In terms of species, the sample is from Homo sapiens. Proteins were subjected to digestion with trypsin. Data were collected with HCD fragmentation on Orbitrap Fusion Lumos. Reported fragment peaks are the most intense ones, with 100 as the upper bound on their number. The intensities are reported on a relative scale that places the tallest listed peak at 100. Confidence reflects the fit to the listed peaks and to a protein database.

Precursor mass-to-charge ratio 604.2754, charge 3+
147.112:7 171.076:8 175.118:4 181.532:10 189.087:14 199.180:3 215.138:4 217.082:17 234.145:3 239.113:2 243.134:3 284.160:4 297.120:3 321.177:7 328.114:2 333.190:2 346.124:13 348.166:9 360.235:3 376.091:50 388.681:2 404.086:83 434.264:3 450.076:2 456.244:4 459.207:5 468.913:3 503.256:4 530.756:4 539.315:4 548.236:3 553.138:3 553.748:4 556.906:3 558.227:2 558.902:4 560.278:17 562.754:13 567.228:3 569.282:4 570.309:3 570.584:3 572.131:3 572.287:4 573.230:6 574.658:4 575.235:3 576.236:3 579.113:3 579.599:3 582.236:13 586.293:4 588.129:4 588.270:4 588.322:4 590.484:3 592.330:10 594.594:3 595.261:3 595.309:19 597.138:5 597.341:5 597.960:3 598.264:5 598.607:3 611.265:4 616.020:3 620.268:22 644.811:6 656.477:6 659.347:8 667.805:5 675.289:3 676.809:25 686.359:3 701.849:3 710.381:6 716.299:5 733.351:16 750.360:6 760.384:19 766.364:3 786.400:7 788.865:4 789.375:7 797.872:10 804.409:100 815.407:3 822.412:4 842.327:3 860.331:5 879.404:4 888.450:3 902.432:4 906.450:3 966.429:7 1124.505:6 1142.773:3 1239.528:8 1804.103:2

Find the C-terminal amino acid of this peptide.
Residue: arginine (R).

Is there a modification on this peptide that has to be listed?
Yes. The peptide carries the following: oxidation on M11.

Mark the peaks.
- 175.12: y1
- 360.24: y3
- 750.36: y6
- 879.40: y7
- 966.43: y8
- 1124.51: y10
- 562.75: y10++
- 1239.53: y11
- 620.27: y11++
- 676.81: y12++
- 733.35: y13++
- 797.87: y14++
- 217.08: b2
- 346.12: b3
- 459.21: b4
- 572.29: b5
- 586.29: y5-NH3
- 686.36: y6-CH4SO
- 902.43: y8-CH4SO
- 530.76: y10-CH4SO++
- 553.75: y10-H2O++
- 588.27: y11-CH4SO++
- 611.27: y11-H2O++
- 644.81: y12-CH4SO++
- 667.81: y12-H2O++
- 788.87: y14-H2O++
- 328.11: b3-H2O
- 189.09: a2

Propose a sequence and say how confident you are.
SEEIIDGTSEM[Oxidation]NEGKR (firm)

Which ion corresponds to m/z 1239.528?
Identity of m/z 1239.528: y11 - the last 11 residues (DGTSEMNEGKR), charge 1+.